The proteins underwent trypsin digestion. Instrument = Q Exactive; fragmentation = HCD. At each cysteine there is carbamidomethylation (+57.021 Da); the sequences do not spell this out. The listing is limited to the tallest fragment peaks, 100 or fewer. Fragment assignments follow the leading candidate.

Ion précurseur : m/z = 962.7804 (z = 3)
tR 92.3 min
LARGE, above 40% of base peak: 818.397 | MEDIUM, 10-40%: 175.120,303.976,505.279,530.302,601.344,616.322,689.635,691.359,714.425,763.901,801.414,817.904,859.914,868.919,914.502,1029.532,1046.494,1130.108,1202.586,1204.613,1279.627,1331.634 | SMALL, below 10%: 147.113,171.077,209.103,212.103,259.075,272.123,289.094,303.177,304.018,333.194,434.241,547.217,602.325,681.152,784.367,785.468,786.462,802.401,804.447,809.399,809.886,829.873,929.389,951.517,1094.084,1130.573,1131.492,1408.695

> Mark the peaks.
175.120 [y1 +R]; 303.177 [y2 +Q]; 530.302 [y4 +NL]; 601.344 [y5 +A]; 714.425 [y6 +I]; 785.468 [y7 +A]; 914.502 [y8 +E]; 1029.532 [y9 +D]; 1279.627 [y11 +SY]; 1408.695 [y12 +E]; 209.103 [b2 +AH]; 616.322 [b5 +FFL]; 801.414 [b7 +GQ]; 1202.586 [b10 +CQL]; 1331.634 [b11 +E]; 929.389 [b15^2+]; 784.367 [b7-17]

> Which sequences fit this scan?
AHFFLGQCQLEM(ox)ESYDEAIANLQR
Confidence: 0.99
Next best: none close

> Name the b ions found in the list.
b2, b5, b7, b10, b11 and b15.

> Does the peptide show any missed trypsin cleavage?
Missed sites: 0.